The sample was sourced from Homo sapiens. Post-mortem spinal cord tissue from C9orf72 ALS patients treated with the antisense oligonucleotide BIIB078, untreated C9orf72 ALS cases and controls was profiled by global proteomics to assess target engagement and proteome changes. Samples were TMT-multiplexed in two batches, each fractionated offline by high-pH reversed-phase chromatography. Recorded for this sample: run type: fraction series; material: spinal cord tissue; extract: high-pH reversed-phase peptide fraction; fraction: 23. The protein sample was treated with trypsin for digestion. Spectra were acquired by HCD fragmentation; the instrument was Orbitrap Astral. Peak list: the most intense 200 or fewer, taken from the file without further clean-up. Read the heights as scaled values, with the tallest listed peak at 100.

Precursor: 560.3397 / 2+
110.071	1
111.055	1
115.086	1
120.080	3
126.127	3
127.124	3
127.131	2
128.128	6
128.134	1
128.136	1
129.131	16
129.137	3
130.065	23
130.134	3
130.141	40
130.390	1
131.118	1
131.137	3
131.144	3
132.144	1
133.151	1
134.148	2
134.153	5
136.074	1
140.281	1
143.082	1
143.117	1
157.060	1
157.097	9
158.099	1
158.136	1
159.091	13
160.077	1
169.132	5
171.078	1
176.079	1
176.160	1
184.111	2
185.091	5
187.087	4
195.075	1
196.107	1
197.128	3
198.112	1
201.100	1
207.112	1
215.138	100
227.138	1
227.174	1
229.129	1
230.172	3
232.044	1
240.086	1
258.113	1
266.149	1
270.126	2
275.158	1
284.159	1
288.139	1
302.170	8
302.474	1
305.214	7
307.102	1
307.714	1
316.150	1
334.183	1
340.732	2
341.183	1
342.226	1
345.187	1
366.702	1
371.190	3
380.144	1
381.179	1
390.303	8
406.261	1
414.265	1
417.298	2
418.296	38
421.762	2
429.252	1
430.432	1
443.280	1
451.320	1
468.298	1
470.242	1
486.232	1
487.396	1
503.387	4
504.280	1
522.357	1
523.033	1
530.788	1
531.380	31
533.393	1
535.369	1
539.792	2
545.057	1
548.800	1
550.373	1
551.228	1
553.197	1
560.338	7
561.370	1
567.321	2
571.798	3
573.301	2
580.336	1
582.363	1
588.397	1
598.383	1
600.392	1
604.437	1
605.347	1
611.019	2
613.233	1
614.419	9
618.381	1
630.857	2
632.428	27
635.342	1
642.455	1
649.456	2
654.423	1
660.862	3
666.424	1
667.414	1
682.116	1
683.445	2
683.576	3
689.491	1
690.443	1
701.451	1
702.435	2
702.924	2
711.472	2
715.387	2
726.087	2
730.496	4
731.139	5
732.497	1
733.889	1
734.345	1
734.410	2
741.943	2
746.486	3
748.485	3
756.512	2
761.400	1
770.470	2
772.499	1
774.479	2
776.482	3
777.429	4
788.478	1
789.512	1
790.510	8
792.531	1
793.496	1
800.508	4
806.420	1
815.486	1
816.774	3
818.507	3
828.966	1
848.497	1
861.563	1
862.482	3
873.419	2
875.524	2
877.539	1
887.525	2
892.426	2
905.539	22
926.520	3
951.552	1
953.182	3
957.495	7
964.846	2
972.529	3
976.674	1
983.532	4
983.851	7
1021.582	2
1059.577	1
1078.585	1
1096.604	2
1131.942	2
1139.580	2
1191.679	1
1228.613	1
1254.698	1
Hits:
1. [TMTpro]-LITWSPV, probability 90%
Calculated monoisotopic mass: 1118.6660 Da
Intensity explained: 62%
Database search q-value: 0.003
Protein match: Glutathione peroxidase 1 (GPX1, P07203)
Protein positions: 149-155
Protein's organism: Homo sapiens
Measured neutral mass: 1118.665 Da
Termini: one end was not made by the enzyme
Stretches of unproven order: P6-V7
Assigned peaks: 126.127 reporter ion | 127.124 reporter ion | 127.131 reporter ion | 128.128 reporter ion | 128.134 reporter ion | 128.136 reporter ion | 129.131 reporter ion | 129.137 reporter ion | 130.134 reporter ion | 130.141 reporter ion | 131.137 reporter ion | 131.144 reporter ion | 132.144 reporter ion | 133.151 reporter ion | 134.148 reporter ion | 134.153 reporter ion | 157.097 internal SP-CO | 158.099 internal SP-CO iso1 | 159.091 immonium W | 185.091 internal SP | 197.128 y2-H2O | 215.138 y2 | 284.159 y3-H2O | 302.170 y3 | 305.214 tag ion | 390.303 a1 | 418.296 b1 | 470.242 y4-H2O | 503.387 a2 | 531.380 b2 | 560.338 p^2 | 604.437 a3 | 614.419 b3-H2O | 632.428 b3 | 790.510 a4 | 818.507 b4 | 877.539 a5 | 887.525 b5-H2O | 905.539 b5